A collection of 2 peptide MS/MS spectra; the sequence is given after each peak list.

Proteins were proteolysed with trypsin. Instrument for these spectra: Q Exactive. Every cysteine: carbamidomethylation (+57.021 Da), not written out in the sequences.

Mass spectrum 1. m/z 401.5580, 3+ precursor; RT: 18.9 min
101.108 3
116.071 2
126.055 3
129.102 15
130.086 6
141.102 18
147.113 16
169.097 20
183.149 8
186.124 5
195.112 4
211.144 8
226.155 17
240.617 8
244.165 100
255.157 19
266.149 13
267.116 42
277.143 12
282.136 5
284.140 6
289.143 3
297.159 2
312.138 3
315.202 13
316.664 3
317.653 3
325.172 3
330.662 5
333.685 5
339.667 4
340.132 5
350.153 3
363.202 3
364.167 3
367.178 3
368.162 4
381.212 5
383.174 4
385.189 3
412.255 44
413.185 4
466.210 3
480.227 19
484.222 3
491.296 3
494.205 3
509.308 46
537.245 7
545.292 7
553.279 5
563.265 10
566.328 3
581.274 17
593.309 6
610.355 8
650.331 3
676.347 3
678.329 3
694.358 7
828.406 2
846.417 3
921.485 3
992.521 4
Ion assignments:
- 101.108: Imm-K
- 129.102: y(1)-H2O
- 130.086: y(1)-NH3
- 141.102: int. AP-CO
- 147.113: y(1)
- 169.097: int. AP
- 195.112: int. PP
- 226.155: y(2)-H2O
- 244.165: y(2)
- 255.157: y(5)++
- 266.149: int. PPA
- 315.202: y(3)
- 363.202: int. PPAP
- 412.255: y(4)
- 509.308: y(5)
- 676.347: b(7)-H2O
Possible sequences: {"(-17.03)-QAPQASKPPAPK": 0.90}

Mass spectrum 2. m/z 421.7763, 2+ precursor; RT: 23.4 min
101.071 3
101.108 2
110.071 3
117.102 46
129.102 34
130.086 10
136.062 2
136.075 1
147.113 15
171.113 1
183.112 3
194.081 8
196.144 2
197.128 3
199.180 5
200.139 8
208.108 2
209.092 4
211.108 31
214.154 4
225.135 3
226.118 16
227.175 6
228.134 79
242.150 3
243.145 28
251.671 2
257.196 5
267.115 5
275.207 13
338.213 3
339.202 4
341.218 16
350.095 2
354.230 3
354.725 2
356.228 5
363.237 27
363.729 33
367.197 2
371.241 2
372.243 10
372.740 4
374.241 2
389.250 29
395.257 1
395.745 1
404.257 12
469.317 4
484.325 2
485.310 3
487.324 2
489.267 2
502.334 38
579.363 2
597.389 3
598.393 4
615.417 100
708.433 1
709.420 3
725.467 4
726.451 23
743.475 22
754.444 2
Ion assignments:
- 101.071: Imm-Q
- 101.108: Imm-K
- 129.102: y(1)-H2O
- 130.086: y(1)-NH3
- 147.113: y(1)
- 199.180: int. II-CO
- 200.139: a(2)
- 211.108: b(2)-NH3
- 214.154: int. QI-CO
- 227.175: int. II
- 228.134: b(2)
- 242.150: int. QI
- 243.145: int. NK
- 251.671: y(4)++
- 257.196: y(2)-H2O
- 275.207: y(2)
- 341.218: b(3)
- 356.228: int. INK
- 363.729: y(6)-NH3++
- 371.241: y(3)-H2O
- 372.243: y(6)++
- 389.250: y(3)
- 484.325: y(4)-H2O
- 485.310: y(4)-NH3
- 502.334: y(4)
- 598.393: y(5)-NH3
- 615.417: y(5)
- 726.451: y(6)-NH3
- 743.475: y(6)
Possible sequences: {"VQIINKK": 0.99}